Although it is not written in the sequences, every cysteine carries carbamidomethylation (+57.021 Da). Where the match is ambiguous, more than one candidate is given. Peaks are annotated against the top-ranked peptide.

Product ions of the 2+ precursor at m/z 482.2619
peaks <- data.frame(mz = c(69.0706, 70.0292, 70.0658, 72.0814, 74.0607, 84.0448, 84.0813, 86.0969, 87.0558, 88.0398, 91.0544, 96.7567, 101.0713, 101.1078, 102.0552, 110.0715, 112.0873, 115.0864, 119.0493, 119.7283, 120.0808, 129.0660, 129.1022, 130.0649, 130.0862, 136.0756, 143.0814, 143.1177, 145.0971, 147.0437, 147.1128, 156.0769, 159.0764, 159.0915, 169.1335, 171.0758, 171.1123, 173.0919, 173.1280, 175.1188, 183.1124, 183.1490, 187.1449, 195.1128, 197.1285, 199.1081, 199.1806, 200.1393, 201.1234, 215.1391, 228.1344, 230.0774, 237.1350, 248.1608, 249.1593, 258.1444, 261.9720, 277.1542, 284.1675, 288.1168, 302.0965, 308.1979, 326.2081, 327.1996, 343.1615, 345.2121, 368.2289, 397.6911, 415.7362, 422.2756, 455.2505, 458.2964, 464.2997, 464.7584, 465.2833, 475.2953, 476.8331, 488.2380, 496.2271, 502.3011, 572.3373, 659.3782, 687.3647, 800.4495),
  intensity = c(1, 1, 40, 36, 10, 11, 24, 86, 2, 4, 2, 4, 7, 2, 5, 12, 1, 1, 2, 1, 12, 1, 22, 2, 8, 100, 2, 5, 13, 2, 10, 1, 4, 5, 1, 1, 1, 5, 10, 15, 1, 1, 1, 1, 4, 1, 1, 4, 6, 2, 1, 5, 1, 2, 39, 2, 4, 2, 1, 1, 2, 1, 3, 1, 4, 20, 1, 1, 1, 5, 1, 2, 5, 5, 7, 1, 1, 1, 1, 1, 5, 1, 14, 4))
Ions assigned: 70.0658 (immonium P), 74.0607 (immonium T), 84.0813 (immonium K-NH3), 86.0969 (immonium L/I), 87.0558 (immonium N), 88.0398 (immonium D), 101.1078 (immonium K), 129.1022 (y1-H2O), 130.0862 (y1-NH3), 136.0756 (immonium Y), 147.1128 (y1), 171.1123 (internal-PT-CO), 199.1081 (internal-PT), 200.1393 (internal-NL-CO), 228.1344 (internal-NL), 230.0774 (internal-DN), 248.1608 (y2), 249.1593 (a2), 277.1542 (b2), 327.1996 (y3-H2O), 343.1615 (internal-LDN), 345.2121 (y3), 458.2964 (y4), 572.3373 (y5), 687.3647 (y6), 800.4495 (y7)
Candidate sequences:
1) YLDNLPTK | near certain
Mods: none
Elemental formula: C44H70N10O14
Calculated mass: 962.5073 Da
Explained intensity: 64%
Bond coverage: 7 of 7
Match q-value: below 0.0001
Protein match: fumarate hydratase (TRIADDRAFT_50429, B3S033)

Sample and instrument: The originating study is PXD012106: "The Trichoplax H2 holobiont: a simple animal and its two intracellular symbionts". Taxonomy: Trichoplax sp. H2. The sample: material: whole animals. The protease here was trypsin. Recorded with HCD fragmentation (instrument: Q Exactive).